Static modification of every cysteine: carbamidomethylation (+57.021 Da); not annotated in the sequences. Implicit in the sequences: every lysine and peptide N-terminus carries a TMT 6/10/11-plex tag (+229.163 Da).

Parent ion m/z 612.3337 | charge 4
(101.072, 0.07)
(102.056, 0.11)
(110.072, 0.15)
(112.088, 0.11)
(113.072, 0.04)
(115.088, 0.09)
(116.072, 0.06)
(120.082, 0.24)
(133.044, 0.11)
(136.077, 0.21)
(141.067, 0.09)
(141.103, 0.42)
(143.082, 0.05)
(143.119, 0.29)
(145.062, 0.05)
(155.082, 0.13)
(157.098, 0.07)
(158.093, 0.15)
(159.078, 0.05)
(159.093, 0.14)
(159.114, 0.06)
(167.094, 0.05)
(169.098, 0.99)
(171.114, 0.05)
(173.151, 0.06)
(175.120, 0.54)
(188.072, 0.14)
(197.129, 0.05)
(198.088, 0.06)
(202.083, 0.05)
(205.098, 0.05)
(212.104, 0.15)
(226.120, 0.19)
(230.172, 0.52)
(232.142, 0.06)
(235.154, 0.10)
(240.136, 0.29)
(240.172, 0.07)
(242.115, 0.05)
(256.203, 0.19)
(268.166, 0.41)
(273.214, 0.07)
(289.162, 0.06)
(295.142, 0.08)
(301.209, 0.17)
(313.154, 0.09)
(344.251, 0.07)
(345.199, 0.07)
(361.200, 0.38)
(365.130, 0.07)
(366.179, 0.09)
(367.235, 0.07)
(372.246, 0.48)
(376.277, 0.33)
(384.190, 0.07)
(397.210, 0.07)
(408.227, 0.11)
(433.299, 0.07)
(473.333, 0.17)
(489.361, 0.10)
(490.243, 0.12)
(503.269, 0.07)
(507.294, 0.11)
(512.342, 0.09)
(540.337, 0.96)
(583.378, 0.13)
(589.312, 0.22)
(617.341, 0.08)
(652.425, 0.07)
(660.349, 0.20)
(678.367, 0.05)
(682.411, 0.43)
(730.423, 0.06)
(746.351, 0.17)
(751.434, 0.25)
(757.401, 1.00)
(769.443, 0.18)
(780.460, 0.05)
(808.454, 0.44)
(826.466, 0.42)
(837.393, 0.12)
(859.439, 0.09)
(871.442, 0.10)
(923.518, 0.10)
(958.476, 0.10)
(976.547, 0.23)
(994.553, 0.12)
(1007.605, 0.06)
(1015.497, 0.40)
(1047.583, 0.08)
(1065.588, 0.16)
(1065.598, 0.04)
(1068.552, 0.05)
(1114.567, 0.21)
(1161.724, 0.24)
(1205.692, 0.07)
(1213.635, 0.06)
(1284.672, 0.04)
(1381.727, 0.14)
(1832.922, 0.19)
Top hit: AAPAAASGPAAPAVVGSNPAVEWR (99%)
PTMs: only the fixed ones
Mass error: +3.7 ppm
Backbone bonds with an ion: 21 of 23
Protein's organism: Cupriavidus necator
Stretches of unproven order: P3-A4
Peak annotations: 757.401 = y6; 169.098 = AP internal; 540.337 = b4; 175.120 = y1; 230.172 = whole tag; 372.246 = b2; 808.454 = b8-H2O; 682.411 = b6; 141.103 = AP-CO internal; 826.466 = b8; 268.166 = PAV internal; 1015.497 = y9; 361.200 = y2; 240.136 = APA internal; 143.119 = AV-CO internal; 751.434 = b7-H2O; 976.547 = b10-H2O; 589.312 = y4; 1114.567 = y10; 660.349 = y5; 226.120 = GPA internal; 769.443 = b7; 301.209 = b1; 1065.588 = b11; 158.093 = y1-NH3; 212.104 = NP internal; 159.093 = imm W; 1381.727 = y13; 155.082 = GP internal; 490.243 = y3; 994.553 = b10; 507.294 = PAAPAV internal; 408.227 = PAAPA internal; 102.056 = imm E; 112.088 = imm R-NH3; 958.476 = y8; 871.442 = y7; 923.518 = b9; 141.067 = AS-H2O internal; 512.342 = a4; 313.154 = ASGP internal; 115.088 = AA-CO internal; 1047.583 = b11-H2O; 367.235 = PAVV internal; 273.214 = a1; 344.251 = a2; 397.210 = PAVE internal; 157.098 = VG internal; 1213.635 = y11; 171.114 = AV internal; 159.078 = AS internal; 145.062 = SG internal; 202.083 = SN internal; 242.115 = SGP internal; 143.082 = AA internal; 1284.672 = y12

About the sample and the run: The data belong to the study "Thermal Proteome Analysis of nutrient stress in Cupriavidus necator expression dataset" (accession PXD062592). Species: Cupriavidus necator H16. Sample conditions: strain: H16; material: cells. Digestion: trypsin. MS used: Q Exactive. Fragment m/z values are singly charged equivalents where a charge could be assigned, and as recorded otherwise.